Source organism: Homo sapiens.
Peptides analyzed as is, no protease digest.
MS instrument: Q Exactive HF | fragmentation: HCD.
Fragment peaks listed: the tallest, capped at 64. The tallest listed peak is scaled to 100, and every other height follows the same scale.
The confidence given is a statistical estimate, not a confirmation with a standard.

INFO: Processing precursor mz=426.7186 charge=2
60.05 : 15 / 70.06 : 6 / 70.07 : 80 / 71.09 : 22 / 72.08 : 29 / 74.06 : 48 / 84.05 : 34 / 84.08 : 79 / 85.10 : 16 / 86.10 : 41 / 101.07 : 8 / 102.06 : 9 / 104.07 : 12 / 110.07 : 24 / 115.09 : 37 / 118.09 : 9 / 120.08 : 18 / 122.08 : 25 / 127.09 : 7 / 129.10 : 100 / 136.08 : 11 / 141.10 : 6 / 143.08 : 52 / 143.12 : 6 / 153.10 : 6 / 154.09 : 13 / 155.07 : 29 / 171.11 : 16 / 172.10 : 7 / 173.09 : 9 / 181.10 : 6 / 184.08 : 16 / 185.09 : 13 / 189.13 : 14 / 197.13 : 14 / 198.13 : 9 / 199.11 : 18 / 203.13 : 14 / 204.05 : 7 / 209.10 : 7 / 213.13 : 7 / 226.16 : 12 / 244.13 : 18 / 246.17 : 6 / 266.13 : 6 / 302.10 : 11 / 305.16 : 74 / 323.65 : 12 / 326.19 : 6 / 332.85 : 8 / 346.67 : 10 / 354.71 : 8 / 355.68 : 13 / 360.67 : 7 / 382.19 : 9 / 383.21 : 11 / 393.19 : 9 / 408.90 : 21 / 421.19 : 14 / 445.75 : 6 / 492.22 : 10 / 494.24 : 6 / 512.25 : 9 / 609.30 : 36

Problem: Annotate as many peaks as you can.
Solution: 70.06 [imm P]; 72.08 [imm V]; 74.06 [imm T]; 84.05 [imm E-H2O]; 102.06 [imm E]; 110.07 [imm H]; 115.09 [a2]; 118.09 [y1]; 143.08 [b2]; 171.11 [y2-H2O]; 189.13 [y2]; 244.13 [b3]; 266.13 [int(GHA)]; 305.16 [y6++]; 323.65 [b7-H2O++]; 326.19 [y3]; 346.67 [y7-H2O++]; 355.68 [y7++]; 382.19 [y8-H2O++]; 383.21 [y4]; 421.19 [int(PEGH)]; 492.22 [int(PEGHA)]; 494.24 [y5-H2O]; 512.25 [y5]; 609.30 [y6]

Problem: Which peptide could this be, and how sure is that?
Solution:
1. AATPEGHAV - 99%